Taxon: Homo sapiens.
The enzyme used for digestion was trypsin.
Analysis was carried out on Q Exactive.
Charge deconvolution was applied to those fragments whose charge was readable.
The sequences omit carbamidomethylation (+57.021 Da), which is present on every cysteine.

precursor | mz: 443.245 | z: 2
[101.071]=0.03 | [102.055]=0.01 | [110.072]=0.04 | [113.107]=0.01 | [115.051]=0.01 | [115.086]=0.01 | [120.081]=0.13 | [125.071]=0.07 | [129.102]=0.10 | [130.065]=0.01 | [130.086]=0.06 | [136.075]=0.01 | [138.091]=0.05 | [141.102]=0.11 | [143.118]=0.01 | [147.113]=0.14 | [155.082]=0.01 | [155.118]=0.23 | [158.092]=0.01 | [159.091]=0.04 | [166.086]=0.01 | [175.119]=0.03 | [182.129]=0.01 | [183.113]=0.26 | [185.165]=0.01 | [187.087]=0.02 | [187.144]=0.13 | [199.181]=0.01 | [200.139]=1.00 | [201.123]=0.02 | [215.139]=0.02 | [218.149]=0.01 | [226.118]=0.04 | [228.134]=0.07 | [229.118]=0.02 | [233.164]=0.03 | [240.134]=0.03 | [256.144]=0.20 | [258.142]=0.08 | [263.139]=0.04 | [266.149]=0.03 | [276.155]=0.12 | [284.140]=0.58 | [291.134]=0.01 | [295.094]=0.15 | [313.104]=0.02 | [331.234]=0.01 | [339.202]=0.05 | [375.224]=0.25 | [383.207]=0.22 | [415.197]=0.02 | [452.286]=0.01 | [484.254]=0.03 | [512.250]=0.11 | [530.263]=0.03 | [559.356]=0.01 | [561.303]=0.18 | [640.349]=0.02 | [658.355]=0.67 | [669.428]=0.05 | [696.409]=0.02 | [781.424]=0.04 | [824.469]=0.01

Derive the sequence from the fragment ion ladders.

For the precursor at m/z 443.245 in charge state 2+, the neutral mass is 884.475 Da.

y series, C-terminal residue first, counted from water plus a proton (19.018):
y1 147.113: +128.095 = K
y2 276.155: +129.042 = E
y3 375.224: +99.069 = V
y4 561.303: +186.079 = W
y5 658.355: +97.052 = P
MH+ - last y ion: 227.13 = tentatively A + R, or L/I + N, or Q + V, order unknown

Sequence with mass gaps: [gap 227.13]PWVEK.

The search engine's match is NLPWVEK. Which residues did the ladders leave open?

Gap 227.13 -> NL (227.127)
Calculated mass 884.476 Da; observed 884.475 Da.

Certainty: almost certain
Assignments:
immonium E: 102.055
y1-18: 129.102
y1-17: 130.086
y1: 147.113
immonium W: 159.091
a2: 200.139
int(VE-28): 201.123
b2: 228.134
int(VE): 229.118
int(PW-28): 256.144
y2-18: 258.142
y2: 276.155
int(PW): 284.140
y3: 375.224
int(PWV): 383.207
int(WVE): 415.197
int(PWVE): 512.250
y4: 561.303
y5-18: 640.349
y5: 658.355